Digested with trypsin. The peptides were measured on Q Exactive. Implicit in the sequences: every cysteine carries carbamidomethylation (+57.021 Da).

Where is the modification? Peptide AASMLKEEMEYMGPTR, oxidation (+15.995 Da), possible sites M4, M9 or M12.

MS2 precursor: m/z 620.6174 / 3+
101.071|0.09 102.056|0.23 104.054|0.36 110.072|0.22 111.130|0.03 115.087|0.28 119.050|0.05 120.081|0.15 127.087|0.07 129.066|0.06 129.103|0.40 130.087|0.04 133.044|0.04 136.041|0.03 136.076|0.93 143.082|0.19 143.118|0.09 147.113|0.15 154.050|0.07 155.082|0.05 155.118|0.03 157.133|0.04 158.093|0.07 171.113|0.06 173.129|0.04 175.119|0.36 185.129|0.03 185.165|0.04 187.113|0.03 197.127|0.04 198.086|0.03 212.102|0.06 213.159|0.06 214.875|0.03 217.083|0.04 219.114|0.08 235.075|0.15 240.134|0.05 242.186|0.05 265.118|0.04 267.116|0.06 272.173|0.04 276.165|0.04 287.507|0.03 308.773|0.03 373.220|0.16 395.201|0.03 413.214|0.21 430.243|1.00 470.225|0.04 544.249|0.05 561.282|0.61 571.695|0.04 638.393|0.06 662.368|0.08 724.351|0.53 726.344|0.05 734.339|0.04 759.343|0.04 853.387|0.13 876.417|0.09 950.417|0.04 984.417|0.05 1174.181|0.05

The signal assigned to b8 at 876.417 and y8 at 984.417 is compatible with M4 and not with M9. Checked against y5 at 561.282, y6 at 724.351 and y7 at 853.387: M4 fits, no fit for M12. M4 bears the modification, and the peptide is AASM[Oxidation]LKEEMEYMGPTR.

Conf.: 0.98
Peak annotations:
* 102.06 = imm. E
* 104.05 = imm. M
* 115.09 = a2
* 127.09 = int GP-CO
* 136.08 = imm. Y
* 143.08 = b2
* 155.08 = int GP
* 158.09 = y1-NH3
* 175.12 = y1
* 187.11 = y3^2
* 212.10 = b3-H2O
* 235.08 = int SM[Oxidation]
* 242.19 = int LK
* 276.17 = y2
* 373.22 = y3
* 413.21 = y4-NH3
* 430.24 = y4
* 544.25 = y5-NH3
* 561.28 = y5
* 724.35 = y6
* 853.39 = y7
* 876.42 = b8
* 984.42 = y8